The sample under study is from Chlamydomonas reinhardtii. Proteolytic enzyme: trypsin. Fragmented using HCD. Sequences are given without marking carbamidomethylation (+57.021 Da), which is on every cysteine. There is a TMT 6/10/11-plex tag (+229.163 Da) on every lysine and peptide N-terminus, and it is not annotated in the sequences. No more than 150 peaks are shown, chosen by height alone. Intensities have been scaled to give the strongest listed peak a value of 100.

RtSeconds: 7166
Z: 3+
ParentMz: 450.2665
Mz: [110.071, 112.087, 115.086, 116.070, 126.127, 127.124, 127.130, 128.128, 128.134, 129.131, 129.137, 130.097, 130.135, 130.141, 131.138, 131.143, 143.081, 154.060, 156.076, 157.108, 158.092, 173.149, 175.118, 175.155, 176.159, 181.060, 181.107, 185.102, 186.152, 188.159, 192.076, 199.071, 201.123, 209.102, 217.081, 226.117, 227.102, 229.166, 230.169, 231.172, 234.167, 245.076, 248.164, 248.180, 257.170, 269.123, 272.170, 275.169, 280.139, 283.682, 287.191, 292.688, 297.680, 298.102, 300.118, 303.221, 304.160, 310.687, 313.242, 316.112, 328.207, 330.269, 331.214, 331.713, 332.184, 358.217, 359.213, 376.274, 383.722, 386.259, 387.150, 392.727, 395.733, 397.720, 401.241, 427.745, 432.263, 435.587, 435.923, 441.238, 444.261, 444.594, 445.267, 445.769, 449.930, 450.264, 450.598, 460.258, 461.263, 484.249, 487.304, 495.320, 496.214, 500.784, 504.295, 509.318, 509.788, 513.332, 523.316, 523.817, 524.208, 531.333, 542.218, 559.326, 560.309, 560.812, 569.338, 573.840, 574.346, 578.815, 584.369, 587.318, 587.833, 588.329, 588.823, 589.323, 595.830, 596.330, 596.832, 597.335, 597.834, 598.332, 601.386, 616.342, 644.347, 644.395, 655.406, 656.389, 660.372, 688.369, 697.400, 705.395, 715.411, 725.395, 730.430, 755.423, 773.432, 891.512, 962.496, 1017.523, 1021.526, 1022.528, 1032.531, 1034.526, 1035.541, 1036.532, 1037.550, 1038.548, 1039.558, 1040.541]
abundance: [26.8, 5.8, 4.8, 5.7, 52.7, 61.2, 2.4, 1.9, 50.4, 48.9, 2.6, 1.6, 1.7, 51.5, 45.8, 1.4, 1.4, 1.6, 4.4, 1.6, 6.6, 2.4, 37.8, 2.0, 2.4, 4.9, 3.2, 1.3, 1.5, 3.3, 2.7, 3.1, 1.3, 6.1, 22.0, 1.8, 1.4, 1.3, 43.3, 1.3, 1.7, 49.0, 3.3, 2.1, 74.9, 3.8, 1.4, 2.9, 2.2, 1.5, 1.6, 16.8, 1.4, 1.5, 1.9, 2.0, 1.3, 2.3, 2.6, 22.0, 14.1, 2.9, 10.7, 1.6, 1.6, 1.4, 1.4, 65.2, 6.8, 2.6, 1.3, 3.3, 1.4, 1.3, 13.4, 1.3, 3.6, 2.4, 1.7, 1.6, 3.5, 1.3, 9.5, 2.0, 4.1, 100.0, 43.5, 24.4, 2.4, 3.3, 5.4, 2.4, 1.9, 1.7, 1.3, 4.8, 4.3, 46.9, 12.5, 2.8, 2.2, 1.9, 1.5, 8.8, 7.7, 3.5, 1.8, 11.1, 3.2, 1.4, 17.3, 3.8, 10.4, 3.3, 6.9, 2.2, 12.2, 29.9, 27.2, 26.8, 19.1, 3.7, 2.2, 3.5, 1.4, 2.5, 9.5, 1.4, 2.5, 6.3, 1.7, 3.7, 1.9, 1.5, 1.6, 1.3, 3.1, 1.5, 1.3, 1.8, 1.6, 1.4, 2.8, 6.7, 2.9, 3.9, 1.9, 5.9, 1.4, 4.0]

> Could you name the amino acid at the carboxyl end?
That is arginine (R).

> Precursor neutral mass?
1347.778 Da = 3 × (m/z − 1.00728).

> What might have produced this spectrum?
- TEVEKER - very strong

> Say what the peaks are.
112.087 -> imm. R-NH3, 126.127 -> tag reporter, 127.124 -> tag reporter, 127.130 -> tag reporter, 128.128 -> tag reporter, 128.134 -> tag reporter, 129.131 -> tag reporter, 129.137 -> tag reporter, 130.135 -> tag reporter, 130.141 -> tag reporter, 131.138 -> tag reporter, 131.143 -> tag reporter, 157.108 -> y1-H2O, 158.092 -> y1-NH3, 175.118 -> y1, 230.169 -> tag ion, 231.172 -> tag ion M+1, 303.221 -> a1, 304.160 -> y2, 331.214 -> b1, 395.733 -> y4++, 432.263 -> a2, 444.261 -> precursor-H2O+++, 444.594 -> precursor-H2O+++ M+1, 445.267 -> y5++, 445.769 -> y5++ M+1, 450.264 -> precursor+++, 450.598 -> precursor+++ M+1, 460.258 -> b2, 461.263 -> b2 M+1, 500.784 -> y6-H2O++, 509.788 -> y6++, 523.316 -> b5++, 523.817 -> b5++ M+1, 531.333 -> a3, 559.326 -> b3, 587.833 -> b6++, 644.395 -> y3-NH3, 660.372 -> a4, 688.369 -> b4, 773.432 -> y4-NH3

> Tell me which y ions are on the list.
y1, y2, y4, y5 and y6.

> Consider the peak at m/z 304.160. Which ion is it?
It is y2 at m/z 304.160: the last 2 residues (ER), charge 1+.

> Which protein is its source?
Cilia- and flagella-associated protein 58 central coiled coil domain-containing protein (CHLRE_13g584400v5, A8HUA7), residues 348 to 354.

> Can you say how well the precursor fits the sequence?
From the calculated m/z, 450.2661, an error of +1.0 ppm follows.